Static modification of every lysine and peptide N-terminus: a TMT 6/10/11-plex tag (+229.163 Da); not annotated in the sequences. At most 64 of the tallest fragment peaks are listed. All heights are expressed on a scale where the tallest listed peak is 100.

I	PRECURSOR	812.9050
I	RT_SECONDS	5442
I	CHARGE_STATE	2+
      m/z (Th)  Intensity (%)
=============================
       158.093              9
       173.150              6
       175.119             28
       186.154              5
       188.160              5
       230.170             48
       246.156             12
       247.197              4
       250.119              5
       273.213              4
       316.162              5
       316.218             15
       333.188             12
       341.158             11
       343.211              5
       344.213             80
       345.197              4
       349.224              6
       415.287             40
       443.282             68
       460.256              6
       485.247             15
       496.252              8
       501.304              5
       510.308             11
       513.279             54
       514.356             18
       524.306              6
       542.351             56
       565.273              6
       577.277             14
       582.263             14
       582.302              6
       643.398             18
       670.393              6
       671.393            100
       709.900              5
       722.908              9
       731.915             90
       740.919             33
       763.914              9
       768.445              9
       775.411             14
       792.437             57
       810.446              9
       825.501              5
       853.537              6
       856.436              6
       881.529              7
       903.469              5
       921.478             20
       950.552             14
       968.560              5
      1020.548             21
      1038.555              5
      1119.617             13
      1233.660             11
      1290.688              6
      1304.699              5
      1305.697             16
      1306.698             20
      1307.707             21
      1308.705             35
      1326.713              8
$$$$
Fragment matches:
- 175.119: y1 +R
- 246.156: y2 +A
- 333.188: y3 +S
- 577.277: y5 +PM(ox)
- 344.213: b1 +N
- 443.282: b2 +V
- 542.351: b3 +V
- 671.393: b4 +E
- 768.445: b5 +P
- 881.529: b6 +I
- 158.093: y1-NH3
- 316.162: y3-NH3
- 513.279: y5-CH4SO
- 856.436: y8-H3PO4
- 950.552: b7-H3PO4
- 316.218: a1
- 415.287: a2
- 514.356: a3
- 643.398: a4
- 853.537: a6
- 763.914: parent-H3PO4++
- 230.170: cleaved tag
Sequence: NVVEPIS(ph)PM(ox)SAR
Probability correct: 0.99
Theoretical neutral mass: 1623.7894 Da
Precursor mass error: +3.7 ppm
Explained intensity: 53%
Bond coverage: 10 of 11

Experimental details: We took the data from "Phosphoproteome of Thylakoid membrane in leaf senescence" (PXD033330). This sample is of Arabidopsis thaliana origin. The sample: material: leaf thylakoid membrane; extract: phosphopeptides (Fe3+-NTA IMAC enrichment); fraction: 03. Digest: trypsin. The instrument used was Q Exactive.